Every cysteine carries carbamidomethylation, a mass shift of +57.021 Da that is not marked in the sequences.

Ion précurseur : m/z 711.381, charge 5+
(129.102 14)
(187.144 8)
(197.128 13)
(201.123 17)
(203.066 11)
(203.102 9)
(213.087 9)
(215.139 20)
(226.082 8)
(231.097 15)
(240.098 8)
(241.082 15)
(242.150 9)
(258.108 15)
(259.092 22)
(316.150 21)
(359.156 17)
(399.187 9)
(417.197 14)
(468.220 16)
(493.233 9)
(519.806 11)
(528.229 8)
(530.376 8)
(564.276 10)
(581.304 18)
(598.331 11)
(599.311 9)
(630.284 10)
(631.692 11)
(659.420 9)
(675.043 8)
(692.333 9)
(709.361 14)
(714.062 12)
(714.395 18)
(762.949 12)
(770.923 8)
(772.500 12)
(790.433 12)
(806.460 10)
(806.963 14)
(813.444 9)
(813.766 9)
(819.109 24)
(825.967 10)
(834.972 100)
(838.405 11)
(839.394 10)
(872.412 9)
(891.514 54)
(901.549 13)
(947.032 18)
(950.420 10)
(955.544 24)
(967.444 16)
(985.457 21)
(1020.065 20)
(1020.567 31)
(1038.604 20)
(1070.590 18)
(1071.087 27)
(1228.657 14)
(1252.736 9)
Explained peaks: 530.376 is y(4), 659.420 is y(5) +E, 772.500 is y(6) +L, 901.549 is y(7) +E, 1038.604 is y(8) +H, 519.806 is y(8)++, 1252.736 is y(10) +TI, 762.949 is y(13)++ +SGK, 806.460 is y(14)++ +S, 834.972 is y(15)++ +G, 891.514 is y(16)++ +L, 955.544 is y(17)++ +Q, 1020.065 is y(18)++ +E, 1070.590 is y(19)++ +T, 714.062 is y(19)+++, 819.109 is y(22)+++ +SDL, 599.311 is b(5), 985.457 is b(8) +QEE, 493.233 is b(8)++, 129.102 is y(1)-H2O, 825.967 is y(15)-H2O++, 947.032 is y(17)-NH3++, 226.082 is b(2)-H2O, 468.220 is b(4)-H2O, 581.304 is b(5)-H2O, 709.361 is b(6)-H2O, 838.405 is b(7)-H2O, 839.394 is b(7)-NH3, 967.444 is b(8)-H2O, 187.144 is internal LT-CO, 197.128 is internal LT-H2O, 201.123 is internal IS, 203.066 is internal SD, 203.102 is internal TE-CO, 213.087 is internal TE-H2O, 215.139 is internal LT, 231.097 is internal TE, 240.098 is internal QE-H2O, 241.082 is internal EE-H2O, 242.150 is internal LQ, 258.108 is internal QE, 259.092 is internal EE, 316.150 is internal ISD, 359.156 is internal TEQ, 417.197 is internal SDLT, 714.395 is y(19)+++ 13C, 806.963 is y(14)++ 13C, 1020.567 is y(18)++ 13C, 1071.087 is y(19)++ 13C
Candidate sequences:
  ENKNLQEEISDLTEQLGSSGKTIHELEKVRK [fairly confident]
Calculated mass: 3551.8431 Da | Share of listed intensity explained: 85% | Backbone bonds with an ion: 16 of 30 | Protein match: Myosin-7 (MYH7, P12883) | Protein positions: 1501-1531 | Species: Homo sapiens | Observed mass: 3551.869 Da | Residues whose order the peaks leave open: E1-L5, Q6-E8, S10-L12, S19-K21, T22-I23, K28-K31

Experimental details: Sampled organism(s): Homo sapiens. Sample conditions: clinical group: histologically normal; time: fetal; material: heart; extract: basic reversed-phase peptide fractionation; method: basic reversed-phase fractionation, LTQ Orbitrap Elite; fraction: 06. enzyme=trypsin. Fragmentation used: HCD.